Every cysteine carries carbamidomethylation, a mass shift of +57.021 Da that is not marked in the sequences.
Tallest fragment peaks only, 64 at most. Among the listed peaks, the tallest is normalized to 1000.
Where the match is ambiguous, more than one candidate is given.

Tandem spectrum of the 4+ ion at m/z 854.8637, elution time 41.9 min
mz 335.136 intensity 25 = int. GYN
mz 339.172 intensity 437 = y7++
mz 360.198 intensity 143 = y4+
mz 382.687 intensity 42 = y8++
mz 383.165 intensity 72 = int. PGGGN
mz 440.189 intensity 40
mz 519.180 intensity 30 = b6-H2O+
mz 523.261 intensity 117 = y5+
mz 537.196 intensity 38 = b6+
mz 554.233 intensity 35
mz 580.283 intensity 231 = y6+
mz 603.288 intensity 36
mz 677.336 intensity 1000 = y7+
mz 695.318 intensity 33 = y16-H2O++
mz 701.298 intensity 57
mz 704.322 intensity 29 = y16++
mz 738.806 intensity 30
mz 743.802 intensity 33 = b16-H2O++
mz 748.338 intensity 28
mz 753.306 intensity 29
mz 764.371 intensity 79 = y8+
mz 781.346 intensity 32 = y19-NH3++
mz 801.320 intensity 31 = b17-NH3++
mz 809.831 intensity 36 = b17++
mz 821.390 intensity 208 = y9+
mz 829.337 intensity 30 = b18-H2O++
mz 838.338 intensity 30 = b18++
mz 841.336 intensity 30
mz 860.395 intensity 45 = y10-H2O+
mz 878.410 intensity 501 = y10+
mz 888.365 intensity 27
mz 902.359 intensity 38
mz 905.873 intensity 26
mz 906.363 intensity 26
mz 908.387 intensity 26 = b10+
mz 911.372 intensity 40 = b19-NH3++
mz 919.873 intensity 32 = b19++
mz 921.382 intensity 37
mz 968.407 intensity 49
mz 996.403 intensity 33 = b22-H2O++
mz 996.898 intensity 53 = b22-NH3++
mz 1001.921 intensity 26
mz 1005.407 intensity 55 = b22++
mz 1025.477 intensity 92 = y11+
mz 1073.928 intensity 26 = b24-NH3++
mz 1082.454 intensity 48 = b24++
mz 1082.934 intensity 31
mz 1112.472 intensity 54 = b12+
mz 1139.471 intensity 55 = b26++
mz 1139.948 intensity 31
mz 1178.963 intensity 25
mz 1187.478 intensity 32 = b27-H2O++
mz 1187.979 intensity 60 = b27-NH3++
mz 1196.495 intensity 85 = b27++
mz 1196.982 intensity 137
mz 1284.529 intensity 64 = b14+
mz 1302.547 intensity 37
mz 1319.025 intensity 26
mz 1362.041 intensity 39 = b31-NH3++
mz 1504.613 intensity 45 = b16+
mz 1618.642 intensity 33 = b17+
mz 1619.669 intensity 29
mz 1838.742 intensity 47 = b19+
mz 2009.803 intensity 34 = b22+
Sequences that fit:
1. GGSDGYGSGR(me)GFGDGYNGYGGGPGGGNFGGSPGYGGGR(me) (0.85)
Modified residues: methylation on R10 and methylation on R38
Chemical formula: C145H198N46O52
Intensity explained: 83%
Cleavages seen: 19 of 37
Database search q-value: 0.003
Taxon: Homo sapiens
Measured neutral mass: 3415.426 Da

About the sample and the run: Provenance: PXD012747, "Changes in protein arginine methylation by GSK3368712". Organism(s): Homo sapiens. Protein cleavage by trypsin. Fragmentation was done with HCD.